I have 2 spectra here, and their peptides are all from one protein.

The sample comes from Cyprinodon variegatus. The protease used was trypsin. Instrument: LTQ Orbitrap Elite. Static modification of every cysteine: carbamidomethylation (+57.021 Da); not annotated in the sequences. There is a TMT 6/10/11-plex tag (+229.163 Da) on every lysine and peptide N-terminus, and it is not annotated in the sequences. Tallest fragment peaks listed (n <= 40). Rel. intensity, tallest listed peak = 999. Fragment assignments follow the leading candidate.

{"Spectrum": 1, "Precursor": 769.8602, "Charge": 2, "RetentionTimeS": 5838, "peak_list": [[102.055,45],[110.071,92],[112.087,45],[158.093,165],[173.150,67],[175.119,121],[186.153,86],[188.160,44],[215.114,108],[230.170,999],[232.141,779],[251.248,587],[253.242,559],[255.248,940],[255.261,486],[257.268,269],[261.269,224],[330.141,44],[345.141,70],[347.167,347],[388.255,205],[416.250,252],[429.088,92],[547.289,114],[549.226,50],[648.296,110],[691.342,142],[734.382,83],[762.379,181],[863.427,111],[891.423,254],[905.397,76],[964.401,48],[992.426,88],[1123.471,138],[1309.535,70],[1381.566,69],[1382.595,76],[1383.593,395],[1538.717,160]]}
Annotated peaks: 230.170 = whole tag; 232.141 = y(2); 347.167 = y(3); 891.423 = b(6); 416.250 = b(1); 388.255 = a(1); 762.379 = b(5); 158.093 = y(1)-NH3; 1538.717 = prec; 691.342 = b(4); 1123.471 = y(11); 175.119 = y(1); 547.289 = b(2); 863.427 = a(6); 648.296 = y(6); 215.114 = y(2)-NH3; 992.426 = y(10); 734.382 = a(5); 905.397 = y(9); 345.141 = int SGAE; 549.226 = y(5); 112.087 = imm(R-NH3); 102.055 = imm(E); 330.141 = y(3)-NH3
Plausible peptides:
#1 WMSGAEVSDDGR (0.99)

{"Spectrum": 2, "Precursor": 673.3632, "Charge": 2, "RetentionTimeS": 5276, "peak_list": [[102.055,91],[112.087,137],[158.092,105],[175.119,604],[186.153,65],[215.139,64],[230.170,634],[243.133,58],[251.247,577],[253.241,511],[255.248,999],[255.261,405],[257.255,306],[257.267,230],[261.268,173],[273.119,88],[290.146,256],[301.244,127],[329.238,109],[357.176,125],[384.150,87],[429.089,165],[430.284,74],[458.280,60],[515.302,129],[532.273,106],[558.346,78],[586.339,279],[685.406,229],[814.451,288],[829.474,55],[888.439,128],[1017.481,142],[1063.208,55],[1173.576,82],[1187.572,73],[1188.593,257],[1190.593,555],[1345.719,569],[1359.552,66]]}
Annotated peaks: 230.170 = whole tag; 175.119 = y(1); 1345.719 = prec; 814.451 = b(6); 586.339 = b(4); 290.146 = y(2); 685.406 = b(5); 1017.481 = y(9); 112.087 = imm(R-NH3); 515.302 = b(3); 888.439 = y(8); 301.244 = a(1); 357.176 = int EGAV; 329.238 = b(1); 532.273 = y(4); 158.092 = y(1)-NH3; 102.055 = imm(E); 273.119 = y(2)-NH3; 558.346 = a(4); 430.284 = a(2); 458.280 = b(2)
Plausible peptides:
#1 VEGAVELEDR (0.99)

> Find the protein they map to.
Prolyl endopeptidase (A0A3Q2C866).

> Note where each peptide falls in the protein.
VEGAVELEDR (157-166), WMSGAEVSDDGR (233-244).

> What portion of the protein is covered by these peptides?
That is 22 of 640 residues, so 3%.